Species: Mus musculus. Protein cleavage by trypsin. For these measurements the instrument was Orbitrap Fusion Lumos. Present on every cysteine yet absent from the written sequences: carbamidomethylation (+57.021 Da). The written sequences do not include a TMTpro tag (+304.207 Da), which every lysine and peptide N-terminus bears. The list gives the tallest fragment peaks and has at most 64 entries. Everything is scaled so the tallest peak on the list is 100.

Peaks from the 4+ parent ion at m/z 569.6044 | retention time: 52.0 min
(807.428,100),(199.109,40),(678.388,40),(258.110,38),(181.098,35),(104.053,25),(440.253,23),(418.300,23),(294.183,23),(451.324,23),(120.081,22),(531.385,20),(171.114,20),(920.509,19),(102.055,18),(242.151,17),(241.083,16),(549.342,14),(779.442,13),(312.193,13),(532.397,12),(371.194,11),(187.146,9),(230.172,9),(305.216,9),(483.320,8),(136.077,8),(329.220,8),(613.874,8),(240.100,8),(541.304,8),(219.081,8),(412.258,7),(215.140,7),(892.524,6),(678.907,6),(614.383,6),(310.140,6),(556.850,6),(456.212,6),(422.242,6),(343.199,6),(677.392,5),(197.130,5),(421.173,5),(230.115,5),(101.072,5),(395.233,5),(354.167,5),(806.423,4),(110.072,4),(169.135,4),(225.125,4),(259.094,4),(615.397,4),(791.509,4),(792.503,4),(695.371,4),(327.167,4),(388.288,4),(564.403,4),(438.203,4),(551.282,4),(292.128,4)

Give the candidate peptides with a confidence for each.
LDKFNEVVSALK
Reliability: 0.99
Not ruled out: none found

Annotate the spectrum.
immonium E at 102.06; immonium F at 120.08; tag ion at 305.22; b1 at 418.30; y1 at 451.32; b3^2 at 483.32; b4^2 at 556.85; y2 at 564.40; b5^2 at 613.87; b6^2 at 678.39